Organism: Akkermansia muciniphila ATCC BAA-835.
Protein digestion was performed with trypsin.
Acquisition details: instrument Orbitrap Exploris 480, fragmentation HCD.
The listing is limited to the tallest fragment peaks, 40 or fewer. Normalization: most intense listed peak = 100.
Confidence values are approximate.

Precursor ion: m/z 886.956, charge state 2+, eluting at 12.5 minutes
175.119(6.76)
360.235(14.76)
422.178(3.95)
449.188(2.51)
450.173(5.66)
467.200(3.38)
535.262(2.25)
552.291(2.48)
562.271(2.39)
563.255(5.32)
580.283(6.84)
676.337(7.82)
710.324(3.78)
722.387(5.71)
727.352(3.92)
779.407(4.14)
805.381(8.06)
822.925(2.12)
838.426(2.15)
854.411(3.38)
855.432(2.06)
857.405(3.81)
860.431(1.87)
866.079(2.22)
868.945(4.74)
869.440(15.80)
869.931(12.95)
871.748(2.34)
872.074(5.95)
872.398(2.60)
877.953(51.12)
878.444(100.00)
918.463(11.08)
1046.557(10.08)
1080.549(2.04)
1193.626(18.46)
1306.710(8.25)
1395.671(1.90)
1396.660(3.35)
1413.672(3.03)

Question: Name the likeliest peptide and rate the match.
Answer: QSNHLFKLEGSGDGKR
Confidence: 0.99

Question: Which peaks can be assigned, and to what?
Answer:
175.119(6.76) y1
360.235(14.76) y3
422.178(3.95) ?
449.188(2.51) b4-H2O
450.173(5.66) b4-NH3
467.200(3.38) b4
535.262(2.25) ?
552.291(2.48) a5
562.271(2.39) b5-H2O
563.255(5.32) b5-NH3
580.283(6.84) b5
676.337(7.82) y7
710.324(3.78) b6-NH3
722.387(5.71) y13++
727.352(3.92) b6
779.407(4.14) y14++
805.381(8.06) y8
822.925(2.12) y15++
838.426(2.15) b7-NH3
854.411(3.38) ?
855.432(2.06) ?
857.405(3.81) ?
860.431(1.87) ?
866.079(2.22) ?
868.945(4.74) ?
869.440(15.80) ?
869.931(12.95) ?
871.748(2.34) ?
872.074(5.95) ?
872.398(2.60) ?
877.953(51.12) precursor-H2O++
878.444(100.00) precursor-NH3++
918.463(11.08) y9
1046.557(10.08) y10
1080.549(2.04) b9-NH3
1193.626(18.46) y11
1306.710(8.25) y12
1395.671(1.90) b13-H2O
1396.660(3.35) b13-NH3
1413.672(3.03) b13